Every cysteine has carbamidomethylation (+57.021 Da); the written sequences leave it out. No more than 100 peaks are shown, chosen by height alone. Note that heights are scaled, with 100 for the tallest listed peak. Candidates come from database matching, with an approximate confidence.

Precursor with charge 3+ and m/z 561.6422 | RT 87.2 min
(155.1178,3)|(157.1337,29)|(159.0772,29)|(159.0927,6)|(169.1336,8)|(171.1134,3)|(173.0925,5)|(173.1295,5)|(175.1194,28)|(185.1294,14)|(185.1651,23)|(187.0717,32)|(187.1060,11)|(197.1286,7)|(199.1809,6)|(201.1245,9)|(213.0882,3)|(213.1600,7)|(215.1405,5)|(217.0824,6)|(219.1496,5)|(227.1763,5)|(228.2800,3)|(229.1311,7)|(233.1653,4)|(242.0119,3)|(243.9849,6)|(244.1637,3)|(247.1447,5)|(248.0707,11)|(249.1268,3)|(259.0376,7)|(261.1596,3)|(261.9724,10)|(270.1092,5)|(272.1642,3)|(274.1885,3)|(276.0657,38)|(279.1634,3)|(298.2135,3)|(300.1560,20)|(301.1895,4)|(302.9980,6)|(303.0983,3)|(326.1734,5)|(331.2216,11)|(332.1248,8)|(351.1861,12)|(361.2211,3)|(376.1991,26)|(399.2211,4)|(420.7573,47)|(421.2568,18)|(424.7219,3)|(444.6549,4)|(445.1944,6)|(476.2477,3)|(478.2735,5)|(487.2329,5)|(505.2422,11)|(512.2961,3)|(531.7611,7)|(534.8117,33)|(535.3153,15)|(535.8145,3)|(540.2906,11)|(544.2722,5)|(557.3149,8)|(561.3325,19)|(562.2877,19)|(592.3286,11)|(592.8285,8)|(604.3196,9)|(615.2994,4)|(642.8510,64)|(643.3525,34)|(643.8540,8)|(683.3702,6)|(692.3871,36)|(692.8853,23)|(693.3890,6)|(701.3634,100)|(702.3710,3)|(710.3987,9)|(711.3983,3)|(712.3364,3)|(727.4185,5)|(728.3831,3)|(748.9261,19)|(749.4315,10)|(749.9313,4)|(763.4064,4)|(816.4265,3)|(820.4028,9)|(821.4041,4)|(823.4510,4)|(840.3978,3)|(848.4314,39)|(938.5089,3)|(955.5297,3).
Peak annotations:
y1 175.1194
y2 331.2216
y4 557.3149
y4 2+ 279.1634
y6 727.4185
y7 2+ 420.7573
y8 955.5297
y8 2+ 478.2735
y9 2+ 534.8117
y10 2+ 592.3286
y11 2+ 642.8510
y12 2+ 692.3871
y13 2+ 748.9261
b2 187.0717
b3 300.1560
b4 399.2211
b6 615.2994
b7 728.3831
y4-NH3 540.2906
y6-NH3 710.3987
y8-NH3 938.5089
y12-H2O 2+ 683.3702
a2 159.0772
a3 272.1642
internal IG 171.1134
internal VT-CO 173.1295
internal LV-CO 185.1651
internal VT 201.1245
internal LV 213.1600
internal TD 217.0824
internal TDID 445.1944
y7 2+ M+1 421.2568
y9 2+ M+1 535.3153
y9 2+ M+2 535.8145
y10 2+ M+1 592.8285
y11 2+ M+1 643.3525
y11 2+ M+2 643.8540
y12 2+ M+1 692.8853
y12 2+ M+2 693.3890
y6-NH3 M+1 711.3983
y13 2+ M+1 749.4315
y13 2+ M+2 749.9313
Matches:
#1 GELVTDIDIGIPERR 99%
Share of listed intensity explained: 52%
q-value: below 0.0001
Protein match: PPM-type phosphatase domain-containing protein (A0A8R2LXC6)
Protein positions: 1494-1508
Species: Bombyx mori
Precursor neutral mass: 1681.905 Da
Order taken from the database: G1-E2, G10-I11, P12-E13

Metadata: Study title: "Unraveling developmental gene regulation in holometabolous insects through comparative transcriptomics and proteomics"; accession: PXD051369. The sample comes from Bombyx mori. Recorded for this sample: material: whole animal; time: pupa, day 3 post-pupation; stage: pupa. The enzyme used for digestion was trypsin. MS instrument: Orbitrap Exploris 480 | fragmentation: HCD.